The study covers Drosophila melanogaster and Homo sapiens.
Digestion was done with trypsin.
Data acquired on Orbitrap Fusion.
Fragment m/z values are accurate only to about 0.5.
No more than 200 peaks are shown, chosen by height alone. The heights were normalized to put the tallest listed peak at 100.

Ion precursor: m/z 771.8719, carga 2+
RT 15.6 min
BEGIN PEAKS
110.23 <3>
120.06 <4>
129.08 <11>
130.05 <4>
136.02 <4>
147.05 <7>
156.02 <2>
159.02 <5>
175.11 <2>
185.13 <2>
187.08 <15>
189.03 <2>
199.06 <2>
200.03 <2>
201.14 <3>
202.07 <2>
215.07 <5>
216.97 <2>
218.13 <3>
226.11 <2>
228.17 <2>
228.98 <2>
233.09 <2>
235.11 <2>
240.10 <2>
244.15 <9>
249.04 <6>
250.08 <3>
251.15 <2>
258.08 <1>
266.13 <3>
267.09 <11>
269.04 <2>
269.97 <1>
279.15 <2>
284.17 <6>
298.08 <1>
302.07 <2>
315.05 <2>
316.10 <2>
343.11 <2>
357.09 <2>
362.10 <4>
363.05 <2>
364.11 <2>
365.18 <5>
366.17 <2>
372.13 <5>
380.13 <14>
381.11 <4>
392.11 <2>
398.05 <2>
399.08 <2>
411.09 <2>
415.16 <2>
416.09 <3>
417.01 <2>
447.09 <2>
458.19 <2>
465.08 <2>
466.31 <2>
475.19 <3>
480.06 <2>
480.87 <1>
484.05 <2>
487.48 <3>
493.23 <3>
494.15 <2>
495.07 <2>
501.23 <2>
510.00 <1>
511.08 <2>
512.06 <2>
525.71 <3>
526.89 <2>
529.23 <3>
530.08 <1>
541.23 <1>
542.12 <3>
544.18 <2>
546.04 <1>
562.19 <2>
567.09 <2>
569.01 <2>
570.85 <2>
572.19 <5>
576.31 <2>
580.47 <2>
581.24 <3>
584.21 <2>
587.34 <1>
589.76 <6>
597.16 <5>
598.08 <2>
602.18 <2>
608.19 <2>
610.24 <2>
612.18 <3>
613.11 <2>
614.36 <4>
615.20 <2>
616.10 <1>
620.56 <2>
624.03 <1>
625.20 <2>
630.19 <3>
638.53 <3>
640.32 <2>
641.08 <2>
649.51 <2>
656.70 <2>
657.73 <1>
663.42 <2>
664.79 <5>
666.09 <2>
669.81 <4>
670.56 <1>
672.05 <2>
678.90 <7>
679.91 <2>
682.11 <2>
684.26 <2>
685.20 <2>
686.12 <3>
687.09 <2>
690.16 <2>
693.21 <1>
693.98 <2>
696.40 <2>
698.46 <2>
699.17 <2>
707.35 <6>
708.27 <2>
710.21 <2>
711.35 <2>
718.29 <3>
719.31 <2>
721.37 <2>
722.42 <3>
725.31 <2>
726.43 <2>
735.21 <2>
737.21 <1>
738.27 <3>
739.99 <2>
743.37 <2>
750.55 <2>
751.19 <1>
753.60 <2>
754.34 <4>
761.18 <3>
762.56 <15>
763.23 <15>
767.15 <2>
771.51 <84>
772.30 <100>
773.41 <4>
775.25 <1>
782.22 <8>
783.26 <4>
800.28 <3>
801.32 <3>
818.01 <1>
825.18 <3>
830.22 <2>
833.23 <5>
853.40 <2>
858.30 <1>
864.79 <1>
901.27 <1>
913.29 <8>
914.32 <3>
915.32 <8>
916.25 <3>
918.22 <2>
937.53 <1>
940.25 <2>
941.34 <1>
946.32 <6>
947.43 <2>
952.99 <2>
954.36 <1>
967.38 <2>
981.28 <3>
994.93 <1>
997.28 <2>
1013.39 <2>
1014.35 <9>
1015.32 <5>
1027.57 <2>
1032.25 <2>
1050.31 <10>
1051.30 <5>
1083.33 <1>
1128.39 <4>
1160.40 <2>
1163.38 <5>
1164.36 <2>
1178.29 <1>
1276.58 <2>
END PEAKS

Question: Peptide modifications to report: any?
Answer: None.

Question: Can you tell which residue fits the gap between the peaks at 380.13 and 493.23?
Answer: Gap 113.10: leucine or isoleucine (L/I), residue mass 113.08.

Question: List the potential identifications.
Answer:
1. EHLLHMGSASDFAK (prob. 99%)

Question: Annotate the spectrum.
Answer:
- 147.05: y1
- 218.13: y2
- 365.18: y3
- 480.06: y4
- 567.09: y5
- 725.31: y7
- 782.22: y8
- 913.29: y9
- 1050.31: y10
- 1163.38: y11
- 1276.58: y12
- 707.35: y13^2+
- 267.09: b2
- 380.13: b3
- 493.23: b4
- 630.19: b5
- 761.18: b6
- 589.76: b11^2+
- 129.08: y1-18
- 200.03: y2-18
- 249.04: b2-18
- 362.10: b3-18
- 475.19: b4-18
- 612.18: b5-18
- 800.28: b7-18
- 1160.40: b11-18
- 762.56: p-18^2+
- 120.06: Imm-F
- 381.11: b3 M+1
- 783.26: y8 M+1
- 914.32: y9 M+1
- 1051.30: y10 M+1
- 1164.36: y11 M+1

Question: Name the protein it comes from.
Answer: RE67757p (Ski6, Q8SYC8, Drosophila melanogaster), residues 231 to 244.